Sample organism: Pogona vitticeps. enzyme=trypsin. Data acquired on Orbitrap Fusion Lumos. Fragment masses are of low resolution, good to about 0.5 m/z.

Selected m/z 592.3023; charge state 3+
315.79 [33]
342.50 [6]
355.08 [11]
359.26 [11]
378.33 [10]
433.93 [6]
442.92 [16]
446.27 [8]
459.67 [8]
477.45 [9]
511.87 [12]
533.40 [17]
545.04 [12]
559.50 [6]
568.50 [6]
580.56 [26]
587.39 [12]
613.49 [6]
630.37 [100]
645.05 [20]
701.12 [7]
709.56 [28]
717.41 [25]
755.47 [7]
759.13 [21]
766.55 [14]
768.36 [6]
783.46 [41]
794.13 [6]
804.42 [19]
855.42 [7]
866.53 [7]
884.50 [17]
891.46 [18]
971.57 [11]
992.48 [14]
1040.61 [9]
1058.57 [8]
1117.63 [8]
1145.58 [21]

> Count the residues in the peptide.
17 residues.

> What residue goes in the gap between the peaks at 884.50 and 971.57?
The two peaks differ by 87.07; this matches serine (S), residue mass 87.03.

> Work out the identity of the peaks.
315.79 (y6²⁺), 359.26 (y3), 433.93 (b8-H2O²⁺), 442.92 (b8²⁺), 446.27 (y4), 477.45 (b9-H2O²⁺), 533.40 (y5), 587.39 (b5), 630.37 (y6), 717.41 (y7), 755.47 (a7), 766.55 (b7-NH3), 783.46 (b7), 794.13 (y15²⁺), 804.42 (y8), 866.53 (b8-H2O), 884.50 (b8), 891.46 (y9), 971.57 (b9), 992.48 (y10), 1040.61 (b10-H2O), 1058.57 (b10), 1145.58 (b11)

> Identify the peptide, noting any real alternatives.
STLREPVTSSSPSSPSR (confidence 99%)

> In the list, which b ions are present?
b5, b7, b8, b9, b10 and b11.

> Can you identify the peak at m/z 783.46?
The ion at m/z 783.46 is b7, corresponding to the first 7 residues (STLREPV), charge 1+.

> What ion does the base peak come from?
m/z 630.37 corresponds to y6, i.e. the last 6 residues (PSSPSR), charge 1+.

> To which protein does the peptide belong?
Sorbin and SH3 domain-containing protein 2 isoform X1 (SORBS2, A0ABM5GIG9), residues 801 to 817.